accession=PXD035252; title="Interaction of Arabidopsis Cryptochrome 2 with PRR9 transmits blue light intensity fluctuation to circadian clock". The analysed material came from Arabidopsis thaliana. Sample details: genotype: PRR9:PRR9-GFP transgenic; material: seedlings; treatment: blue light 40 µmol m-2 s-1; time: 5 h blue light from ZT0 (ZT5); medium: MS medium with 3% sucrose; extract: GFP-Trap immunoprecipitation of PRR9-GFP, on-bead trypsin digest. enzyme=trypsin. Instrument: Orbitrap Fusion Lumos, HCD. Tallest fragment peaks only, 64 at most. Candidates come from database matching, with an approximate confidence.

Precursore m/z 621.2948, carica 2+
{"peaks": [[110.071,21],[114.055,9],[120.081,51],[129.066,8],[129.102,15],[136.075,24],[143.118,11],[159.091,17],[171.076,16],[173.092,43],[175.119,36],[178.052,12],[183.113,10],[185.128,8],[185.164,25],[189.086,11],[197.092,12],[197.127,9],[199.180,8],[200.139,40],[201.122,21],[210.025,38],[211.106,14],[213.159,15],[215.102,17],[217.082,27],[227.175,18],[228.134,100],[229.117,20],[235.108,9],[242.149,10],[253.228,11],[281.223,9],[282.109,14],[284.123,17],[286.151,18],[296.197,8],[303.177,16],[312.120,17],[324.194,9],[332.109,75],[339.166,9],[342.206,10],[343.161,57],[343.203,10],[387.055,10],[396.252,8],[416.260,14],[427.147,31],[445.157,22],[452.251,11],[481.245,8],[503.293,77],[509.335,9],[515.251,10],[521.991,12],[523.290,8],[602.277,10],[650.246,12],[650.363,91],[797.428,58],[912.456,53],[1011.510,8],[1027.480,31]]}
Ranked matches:
1. [+42.0106]-ATDDFFSLQR | 0.99
Chemical formula: C55H80N14O19; Precursor mass error: +2.1 ppm; Explained intensity: 44%; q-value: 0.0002; Order not fixed by the main ion series: none
Peaks accounted for: 175.12: y1, 303.18: y2, 416.26: y3, 503.29: y4, 650.36: y5, 797.43: y6, 912.46: y7, 1027.48: y8, 114.06: b1, 215.10: b2, 445.16: b4, 286.15: y2-NH3, 197.09: b2-H2O, 312.12: b3-H2O, 427.15: b4-H2O, 332.11: internal TDD, 120.08: immonium F